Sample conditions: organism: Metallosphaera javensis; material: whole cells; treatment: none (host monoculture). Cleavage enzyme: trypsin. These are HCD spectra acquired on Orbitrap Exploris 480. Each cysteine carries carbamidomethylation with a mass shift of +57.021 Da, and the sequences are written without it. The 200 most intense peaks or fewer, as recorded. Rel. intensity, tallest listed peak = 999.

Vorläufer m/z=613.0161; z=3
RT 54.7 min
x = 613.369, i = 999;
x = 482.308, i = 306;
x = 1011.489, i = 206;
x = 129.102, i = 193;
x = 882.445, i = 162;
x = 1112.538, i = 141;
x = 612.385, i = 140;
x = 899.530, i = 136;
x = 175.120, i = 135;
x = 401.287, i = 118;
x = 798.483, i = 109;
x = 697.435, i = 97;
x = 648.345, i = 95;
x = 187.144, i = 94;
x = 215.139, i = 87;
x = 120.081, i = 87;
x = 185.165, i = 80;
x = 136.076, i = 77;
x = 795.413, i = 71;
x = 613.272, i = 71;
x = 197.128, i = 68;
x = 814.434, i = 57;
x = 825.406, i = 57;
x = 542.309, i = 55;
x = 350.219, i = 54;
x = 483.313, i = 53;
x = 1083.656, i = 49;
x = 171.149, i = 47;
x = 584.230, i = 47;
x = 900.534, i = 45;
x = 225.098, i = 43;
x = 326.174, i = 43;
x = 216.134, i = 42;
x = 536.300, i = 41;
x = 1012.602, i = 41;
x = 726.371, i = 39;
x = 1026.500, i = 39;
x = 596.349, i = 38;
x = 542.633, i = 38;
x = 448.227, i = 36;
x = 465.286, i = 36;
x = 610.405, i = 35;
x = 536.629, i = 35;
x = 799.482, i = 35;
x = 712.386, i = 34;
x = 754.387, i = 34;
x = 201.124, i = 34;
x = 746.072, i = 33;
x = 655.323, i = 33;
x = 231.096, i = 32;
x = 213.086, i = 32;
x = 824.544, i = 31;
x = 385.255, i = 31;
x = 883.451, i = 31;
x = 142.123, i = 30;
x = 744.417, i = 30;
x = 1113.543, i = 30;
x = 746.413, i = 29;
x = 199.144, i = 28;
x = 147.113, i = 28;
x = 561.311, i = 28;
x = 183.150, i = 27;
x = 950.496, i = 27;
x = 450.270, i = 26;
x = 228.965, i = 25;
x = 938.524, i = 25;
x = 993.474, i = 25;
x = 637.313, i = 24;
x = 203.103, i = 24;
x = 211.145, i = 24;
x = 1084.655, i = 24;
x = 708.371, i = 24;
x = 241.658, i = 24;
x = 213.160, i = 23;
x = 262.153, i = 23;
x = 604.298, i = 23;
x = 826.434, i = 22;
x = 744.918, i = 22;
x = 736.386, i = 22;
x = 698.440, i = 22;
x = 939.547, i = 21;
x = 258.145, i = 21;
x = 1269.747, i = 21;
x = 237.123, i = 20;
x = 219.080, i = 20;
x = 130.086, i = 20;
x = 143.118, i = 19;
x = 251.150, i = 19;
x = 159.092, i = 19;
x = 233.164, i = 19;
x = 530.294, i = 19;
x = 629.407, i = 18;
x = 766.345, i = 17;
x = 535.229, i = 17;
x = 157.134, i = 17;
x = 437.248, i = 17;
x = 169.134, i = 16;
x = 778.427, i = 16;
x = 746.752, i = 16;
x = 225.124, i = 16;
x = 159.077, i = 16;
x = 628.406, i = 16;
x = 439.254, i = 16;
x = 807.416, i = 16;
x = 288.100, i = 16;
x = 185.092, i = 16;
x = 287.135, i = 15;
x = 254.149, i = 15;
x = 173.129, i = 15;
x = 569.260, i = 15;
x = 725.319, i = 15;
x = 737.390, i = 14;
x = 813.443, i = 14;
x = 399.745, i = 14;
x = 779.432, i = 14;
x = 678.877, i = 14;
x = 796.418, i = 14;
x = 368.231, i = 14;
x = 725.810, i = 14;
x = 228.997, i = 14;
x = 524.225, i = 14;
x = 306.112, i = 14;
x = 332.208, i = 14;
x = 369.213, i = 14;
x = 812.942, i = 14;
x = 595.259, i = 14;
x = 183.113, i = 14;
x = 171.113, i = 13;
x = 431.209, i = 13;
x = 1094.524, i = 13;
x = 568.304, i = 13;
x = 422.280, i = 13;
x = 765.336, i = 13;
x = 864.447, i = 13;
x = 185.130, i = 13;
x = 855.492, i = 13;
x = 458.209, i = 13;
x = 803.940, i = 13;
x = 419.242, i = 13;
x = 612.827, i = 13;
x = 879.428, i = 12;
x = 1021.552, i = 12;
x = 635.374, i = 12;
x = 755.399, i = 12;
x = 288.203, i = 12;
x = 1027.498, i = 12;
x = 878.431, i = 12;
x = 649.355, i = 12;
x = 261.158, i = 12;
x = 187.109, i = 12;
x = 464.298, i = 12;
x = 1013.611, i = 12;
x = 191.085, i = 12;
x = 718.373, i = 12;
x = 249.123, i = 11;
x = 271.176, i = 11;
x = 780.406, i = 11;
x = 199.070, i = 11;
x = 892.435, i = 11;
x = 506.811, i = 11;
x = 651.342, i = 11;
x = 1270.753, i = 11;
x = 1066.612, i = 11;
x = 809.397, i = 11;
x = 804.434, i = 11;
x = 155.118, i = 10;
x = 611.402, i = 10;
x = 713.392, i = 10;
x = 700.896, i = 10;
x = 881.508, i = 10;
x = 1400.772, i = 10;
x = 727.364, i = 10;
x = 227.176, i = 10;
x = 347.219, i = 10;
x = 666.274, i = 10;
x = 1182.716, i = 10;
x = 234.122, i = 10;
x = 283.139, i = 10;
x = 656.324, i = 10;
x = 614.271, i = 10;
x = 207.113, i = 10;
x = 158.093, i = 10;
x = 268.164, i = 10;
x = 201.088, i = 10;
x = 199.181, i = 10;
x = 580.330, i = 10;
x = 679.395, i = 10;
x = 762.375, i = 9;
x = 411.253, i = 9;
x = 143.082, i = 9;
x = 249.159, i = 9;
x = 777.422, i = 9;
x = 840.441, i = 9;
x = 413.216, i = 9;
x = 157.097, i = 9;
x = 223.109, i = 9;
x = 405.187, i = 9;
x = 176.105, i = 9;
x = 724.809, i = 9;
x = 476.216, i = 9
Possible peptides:
1. VLHSMSVALTTSKPPLR | almost certain
Mods: none | Monoisotopic mass: 1836.0291 Da | Mass error: -1.5 ppm | Residues whose order the peaks leave open: V1-L2
Labelled peaks: y1-NH3 at 158.093, y1 at 175.120, a2 at 185.165, b2 at 213.160, y4²⁺ at 241.658, internal SVA at 258.145, y2-NH3 at 271.176, internal SMS-H2O at 288.100, y2 at 288.203, internal SMS at 306.112, b3-H2O at 332.208, b3 at 350.219, y3-NH3 at 368.231, y3 at 385.255, y7²⁺ at 399.745, b8²⁺ at 413.216, b4-H2O at 419.242, b4 at 437.248, y8²⁺ at 450.270, y4-H2O at 464.298, y4-NH3 at 465.286, y4 at 482.308, y4 13C at 483.313, y9²⁺ at 506.811, y5 at 610.405, y12²⁺ at 635.374, b6-H2O at 637.313, b6 at 655.323, b6 13C at 656.324, y6 at 697.435, y6 13C at 698.440, y13²⁺ at 700.896, b7-H2O at 736.386, b7-H2O 13C at 737.390, y14²⁺ at 744.417, y14²⁺ 13C at 744.918, b7 at 754.387, y7 at 798.483, y7 13C at 799.482, y15-H2O²⁺ at 803.940, b8-H2O at 807.416, y15²⁺ at 812.942, y15²⁺ 13C at 813.443, y8 at 899.530, y8 13C at 900.534, b10-H2O at 1021.552, y10 at 1083.656, y10 13C at 1084.655, y11 at 1182.716, y12 at 1269.747, y12 13C at 1270.753